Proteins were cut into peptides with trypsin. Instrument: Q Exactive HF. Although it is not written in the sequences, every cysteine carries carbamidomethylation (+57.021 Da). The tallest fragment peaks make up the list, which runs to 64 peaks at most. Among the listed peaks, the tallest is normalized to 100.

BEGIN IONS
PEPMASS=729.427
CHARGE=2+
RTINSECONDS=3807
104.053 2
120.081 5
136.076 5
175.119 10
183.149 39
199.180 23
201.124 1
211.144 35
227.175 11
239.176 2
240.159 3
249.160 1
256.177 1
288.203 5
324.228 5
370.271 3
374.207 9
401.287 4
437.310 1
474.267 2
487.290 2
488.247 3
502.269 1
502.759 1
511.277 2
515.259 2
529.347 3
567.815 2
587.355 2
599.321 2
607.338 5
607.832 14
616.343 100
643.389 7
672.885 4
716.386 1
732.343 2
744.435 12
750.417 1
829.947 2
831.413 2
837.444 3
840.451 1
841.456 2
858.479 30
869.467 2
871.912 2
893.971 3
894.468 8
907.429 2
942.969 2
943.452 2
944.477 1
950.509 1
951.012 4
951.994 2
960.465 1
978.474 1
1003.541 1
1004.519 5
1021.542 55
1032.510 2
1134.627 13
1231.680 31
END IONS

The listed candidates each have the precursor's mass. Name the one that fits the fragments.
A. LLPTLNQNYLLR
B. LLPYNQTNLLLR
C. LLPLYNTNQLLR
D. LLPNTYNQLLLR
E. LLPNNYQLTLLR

It is C, LLPLYNTNQLLR.

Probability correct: 99%
Assigned peaks: 175.12 = y1+, 288.20 = y2+, 401.29 = y3+, 529.35 = y4+, 643.39 = y5+, 744.44 = y6+, 858.48 = y7+, 1021.54 = y8+, 511.28 = y8++, 1134.63 = y9+, 567.82 = y9++, 1231.68 = y10+, 616.34 = y10++, 672.89 = y11++, 227.18 = b2+, 324.23 = b3+, 437.31 = b4+, 841.46 = y7-NH3+, 1004.52 = y8-NH3+, 502.27 = y8-H2O++, 502.76 = y8-NH3++, 607.34 = y10-H2O++, 607.83 = y10-NH3++, 199.18 = a2+, 183.15 = int. LP-CO, 211.14 = int. LP, 374.21 = int. PLY, 487.29 = int. LPLY, 488.25 = int. PLYN, 136.08 = imm(Y)